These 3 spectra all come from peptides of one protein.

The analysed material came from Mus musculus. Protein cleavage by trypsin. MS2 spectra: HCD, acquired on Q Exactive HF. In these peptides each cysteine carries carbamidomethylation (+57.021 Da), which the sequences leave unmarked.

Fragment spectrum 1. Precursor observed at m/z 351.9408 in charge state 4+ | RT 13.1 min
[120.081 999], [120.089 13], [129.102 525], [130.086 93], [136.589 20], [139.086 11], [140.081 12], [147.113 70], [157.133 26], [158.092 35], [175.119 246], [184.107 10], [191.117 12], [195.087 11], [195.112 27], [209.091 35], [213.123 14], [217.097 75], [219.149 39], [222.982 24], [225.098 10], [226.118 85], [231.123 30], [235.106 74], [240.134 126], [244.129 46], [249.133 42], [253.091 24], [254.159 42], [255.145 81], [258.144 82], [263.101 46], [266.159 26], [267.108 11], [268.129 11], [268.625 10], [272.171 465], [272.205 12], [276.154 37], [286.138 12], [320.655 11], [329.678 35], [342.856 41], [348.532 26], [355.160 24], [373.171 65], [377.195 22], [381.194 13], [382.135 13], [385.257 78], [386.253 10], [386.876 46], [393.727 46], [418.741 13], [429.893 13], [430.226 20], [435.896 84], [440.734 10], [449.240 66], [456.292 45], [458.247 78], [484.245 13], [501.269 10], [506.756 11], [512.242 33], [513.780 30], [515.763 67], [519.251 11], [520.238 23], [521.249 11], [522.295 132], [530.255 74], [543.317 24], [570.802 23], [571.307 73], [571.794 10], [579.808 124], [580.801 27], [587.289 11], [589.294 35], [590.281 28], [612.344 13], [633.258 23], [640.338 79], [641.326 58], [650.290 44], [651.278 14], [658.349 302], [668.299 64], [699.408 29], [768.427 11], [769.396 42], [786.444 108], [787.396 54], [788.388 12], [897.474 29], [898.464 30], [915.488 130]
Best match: VFDKEKPREEK - 0.99
Ions assigned: 120.081 [Imm-F]; 129.102 [y1-18]; 658.349 [y5]; 522.295 [y8^2+]; 915.488 [y7]; 579.808 [y9^2+]; 786.444 [y6]; 130.086 [y1-17]; 435.896 [y10^3+]; 258.144 [y2-18]; 640.338 [y5-18]; 458.247 [y7^2+]; 235.106 [int. FD-28]; 147.113 [y1]; 449.240 [y7-18^2+]; 373.171 [int. DKE]; 641.326 [y5-17]; 244.129 [int. DK]; 386.876 [y9^3+]; 263.101 [int. FD]; 393.727 [y6^2+]; 254.159 [int. PR]; 219.149 [a2]; 276.154 [y2]; 329.678 [y5^2+]; 512.242 [int. PREE]; 898.464 [y7-17]; 513.780 [y8-17^2+]; 897.474 [y7-18]; 348.532 [y8^3+]; 355.160 [int. DKE-18]; 570.802 [y9-18^2+]; 520.238 [int. FDKE]; 768.427 [y6-18]; 501.269 [int. DKEK]

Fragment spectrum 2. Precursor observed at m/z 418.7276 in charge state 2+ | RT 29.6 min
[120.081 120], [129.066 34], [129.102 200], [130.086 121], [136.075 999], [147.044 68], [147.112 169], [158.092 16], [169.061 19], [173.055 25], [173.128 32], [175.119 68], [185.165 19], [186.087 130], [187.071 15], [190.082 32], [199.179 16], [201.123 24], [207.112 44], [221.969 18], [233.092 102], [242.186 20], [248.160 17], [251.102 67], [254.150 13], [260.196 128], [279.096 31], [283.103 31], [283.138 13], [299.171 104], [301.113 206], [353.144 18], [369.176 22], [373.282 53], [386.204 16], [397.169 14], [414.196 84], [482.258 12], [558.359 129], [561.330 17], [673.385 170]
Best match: YDGQLLK - 0.99
Ions assigned: 136.075 [Imm-Y]; 301.113 [int. DGQ]; 129.102 [y1-18]; 673.385 [y6]; 147.112 [y1]; 186.087 [int. GQ]; 558.359 [y5]; 260.196 [y2]; 130.086 [y1-17]; 299.171 [int. GQL]; 414.196 [int. DGQL]; 251.102 [a2]; 373.282 [y3]; 279.096 [b2]; 173.055 [int. DG]; 242.186 [y2-18]; 158.092 [int. GQ-28]

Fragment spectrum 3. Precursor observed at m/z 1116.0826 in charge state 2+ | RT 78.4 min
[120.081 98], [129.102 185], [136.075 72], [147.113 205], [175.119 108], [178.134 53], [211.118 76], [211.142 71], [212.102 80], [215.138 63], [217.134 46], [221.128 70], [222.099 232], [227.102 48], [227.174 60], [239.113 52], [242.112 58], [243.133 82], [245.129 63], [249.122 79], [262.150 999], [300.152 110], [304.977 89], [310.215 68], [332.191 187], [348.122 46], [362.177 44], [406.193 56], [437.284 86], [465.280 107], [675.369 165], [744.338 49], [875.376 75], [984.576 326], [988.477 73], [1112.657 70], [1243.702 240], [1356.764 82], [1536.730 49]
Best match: IEGLDSEMIMKPLVTEINAK - 0.99
Ions assigned: 984.576 [y9]; 1243.702 [y11]; 147.113 [y1]; 332.191 [y3]; 129.102 [y1-18]; 675.369 [y6]; 300.152 [b3]; 243.133 [b2]; 875.376 [b8]; 988.477 [b9]; 1112.657 [y10]; 215.138 [a2]; 744.338 [b7]; 348.122 [int. SEM]

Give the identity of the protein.
Intermembrane lipid transfer protein VPS13A (Vps13a, Q5H8C4).